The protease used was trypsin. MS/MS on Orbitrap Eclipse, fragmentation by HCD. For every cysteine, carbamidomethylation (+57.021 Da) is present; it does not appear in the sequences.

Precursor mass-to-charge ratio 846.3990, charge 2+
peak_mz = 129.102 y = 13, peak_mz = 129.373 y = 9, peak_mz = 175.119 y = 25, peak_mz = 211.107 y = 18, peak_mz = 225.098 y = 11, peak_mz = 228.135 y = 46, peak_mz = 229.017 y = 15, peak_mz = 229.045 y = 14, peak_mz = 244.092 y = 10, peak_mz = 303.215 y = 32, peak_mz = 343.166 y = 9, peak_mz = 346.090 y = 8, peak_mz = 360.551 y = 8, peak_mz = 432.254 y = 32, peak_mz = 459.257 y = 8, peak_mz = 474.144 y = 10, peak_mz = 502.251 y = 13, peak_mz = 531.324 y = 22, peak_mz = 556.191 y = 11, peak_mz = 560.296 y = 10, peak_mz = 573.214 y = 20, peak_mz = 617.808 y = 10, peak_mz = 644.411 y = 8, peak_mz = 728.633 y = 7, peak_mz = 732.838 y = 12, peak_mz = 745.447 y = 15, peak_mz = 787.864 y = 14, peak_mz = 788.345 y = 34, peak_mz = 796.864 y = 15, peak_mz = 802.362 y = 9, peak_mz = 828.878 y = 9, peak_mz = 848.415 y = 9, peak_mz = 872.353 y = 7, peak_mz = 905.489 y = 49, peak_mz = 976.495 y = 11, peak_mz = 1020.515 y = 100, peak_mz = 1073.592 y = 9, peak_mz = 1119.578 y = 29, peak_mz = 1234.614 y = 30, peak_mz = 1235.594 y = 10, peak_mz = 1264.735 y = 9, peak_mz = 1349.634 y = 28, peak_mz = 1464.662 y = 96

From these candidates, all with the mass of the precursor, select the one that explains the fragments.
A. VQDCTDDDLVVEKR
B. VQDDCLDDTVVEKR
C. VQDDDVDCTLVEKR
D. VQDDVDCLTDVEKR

C fits best. b and y ion matches: 10 for A, 12 for B, 19 for C and 13 for D.

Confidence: very strong, 99%
Peak labels: 175.119 y1 | 303.215 y2 | 432.254 y3 | 531.324 y4 | 644.411 y5 | 745.447 y6 | 905.489 y7 | 1020.515 y8 | 1119.578 y9 | 560.296 y9++ | 1234.614 y10 | 617.808 y10++ | 1349.634 y11 | 1464.662 y12 | 732.838 y12++ | 796.864 y13++ | 228.135 b2 | 343.166 b3 | 573.214 b5 | 502.251 y8-NH3++ | 787.864 y13-H2O++ | 788.345 y13-NH3++ | 211.107 b2-NH3 | 556.191 b5-NH3 | 244.092 internal QD | 346.090 internal DDD | 474.144 internal QDDD